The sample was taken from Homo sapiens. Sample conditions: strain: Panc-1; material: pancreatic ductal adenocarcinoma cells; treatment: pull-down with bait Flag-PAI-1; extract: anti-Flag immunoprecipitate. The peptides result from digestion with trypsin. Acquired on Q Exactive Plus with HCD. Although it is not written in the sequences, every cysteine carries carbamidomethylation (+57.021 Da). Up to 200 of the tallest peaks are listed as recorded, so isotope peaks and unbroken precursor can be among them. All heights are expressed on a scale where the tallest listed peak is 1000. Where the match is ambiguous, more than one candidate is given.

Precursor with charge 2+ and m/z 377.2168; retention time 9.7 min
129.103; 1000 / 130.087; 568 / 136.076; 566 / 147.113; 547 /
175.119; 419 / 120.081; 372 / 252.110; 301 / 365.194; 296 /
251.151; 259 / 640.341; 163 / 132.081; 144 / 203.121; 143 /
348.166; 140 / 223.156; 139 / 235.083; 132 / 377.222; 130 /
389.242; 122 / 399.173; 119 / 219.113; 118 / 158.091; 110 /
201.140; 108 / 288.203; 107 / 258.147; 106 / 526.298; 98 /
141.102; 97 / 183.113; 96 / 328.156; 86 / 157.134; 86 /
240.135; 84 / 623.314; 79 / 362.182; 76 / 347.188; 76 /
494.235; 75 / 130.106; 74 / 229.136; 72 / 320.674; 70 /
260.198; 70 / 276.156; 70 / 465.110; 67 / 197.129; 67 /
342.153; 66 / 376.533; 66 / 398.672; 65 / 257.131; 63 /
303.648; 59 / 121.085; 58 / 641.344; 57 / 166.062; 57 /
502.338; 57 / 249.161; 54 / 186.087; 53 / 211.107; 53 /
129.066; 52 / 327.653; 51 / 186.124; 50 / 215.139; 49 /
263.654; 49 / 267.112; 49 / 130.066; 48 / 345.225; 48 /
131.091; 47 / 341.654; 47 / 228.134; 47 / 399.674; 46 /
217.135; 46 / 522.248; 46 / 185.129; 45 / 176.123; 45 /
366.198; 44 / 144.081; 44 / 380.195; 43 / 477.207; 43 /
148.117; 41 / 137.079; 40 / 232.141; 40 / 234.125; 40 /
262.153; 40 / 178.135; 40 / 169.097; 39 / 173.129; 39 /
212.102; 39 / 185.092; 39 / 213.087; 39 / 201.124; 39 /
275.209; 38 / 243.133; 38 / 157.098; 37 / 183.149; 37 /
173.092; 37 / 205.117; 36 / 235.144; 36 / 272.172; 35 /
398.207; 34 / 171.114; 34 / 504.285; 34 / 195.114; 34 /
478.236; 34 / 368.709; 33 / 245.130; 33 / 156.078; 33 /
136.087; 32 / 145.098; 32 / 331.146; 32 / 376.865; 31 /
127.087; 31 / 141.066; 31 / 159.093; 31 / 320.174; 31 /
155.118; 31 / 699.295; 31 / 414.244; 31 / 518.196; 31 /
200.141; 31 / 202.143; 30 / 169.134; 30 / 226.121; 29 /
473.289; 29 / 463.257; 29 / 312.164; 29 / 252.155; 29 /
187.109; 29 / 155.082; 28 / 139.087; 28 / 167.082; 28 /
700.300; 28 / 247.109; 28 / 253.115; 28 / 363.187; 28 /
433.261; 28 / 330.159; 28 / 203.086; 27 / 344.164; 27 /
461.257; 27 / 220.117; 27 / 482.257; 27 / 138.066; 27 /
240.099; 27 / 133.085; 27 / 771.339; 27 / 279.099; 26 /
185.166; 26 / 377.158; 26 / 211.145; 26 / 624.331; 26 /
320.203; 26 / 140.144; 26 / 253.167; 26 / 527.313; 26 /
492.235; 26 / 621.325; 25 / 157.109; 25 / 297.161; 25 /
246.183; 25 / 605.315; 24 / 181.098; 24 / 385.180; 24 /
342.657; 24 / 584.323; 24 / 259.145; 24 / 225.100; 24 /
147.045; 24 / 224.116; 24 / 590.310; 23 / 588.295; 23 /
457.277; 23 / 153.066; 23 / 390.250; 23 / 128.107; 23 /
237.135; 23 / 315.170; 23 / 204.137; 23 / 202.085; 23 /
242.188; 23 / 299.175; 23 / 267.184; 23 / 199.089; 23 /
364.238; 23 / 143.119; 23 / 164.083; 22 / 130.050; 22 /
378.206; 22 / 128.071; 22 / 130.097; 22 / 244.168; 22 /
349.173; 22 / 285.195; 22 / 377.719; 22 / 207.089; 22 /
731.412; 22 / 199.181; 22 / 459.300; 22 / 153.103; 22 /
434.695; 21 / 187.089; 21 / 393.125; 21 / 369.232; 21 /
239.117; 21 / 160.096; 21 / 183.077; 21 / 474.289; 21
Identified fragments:
mz,ion
147.113,y(1)
260.198,y(2)
389.242,y(3)
526.298,y(4)
263.654,y(4)(2+)
640.341,y(6)
320.674,y(6)(2+)
171.114,b(2)
228.134,b(3)
365.194,b(4)
494.235,b(5)
129.103,y(1)-H2O
130.087,y(1)-NH3
242.188,y(2)-H2O
623.314,y(6)-NH3
312.164,y(6)-NH3(2+)
153.103,b(2)-H2O
347.188,b(4)-H2O
143.119,a(2)
200.141,a(3)
368.709,precursor-NH3(2+)
252.110,internal GGH
362.182,internal HEL-H2O
380.195,internal HEL
131.091,y(1)-NH3 iso1
148.117,y(1) iso1
253.115,internal GGH iso1
363.187,internal HEL-H2O iso1
366.198,b(4) iso1
641.344,y(6) iso1
First choice: IGGHELK
Confidence in the match: 25%
Alternative assignments: IGHGELK (25%); LGHGELK (25%); another sequence or form (25%)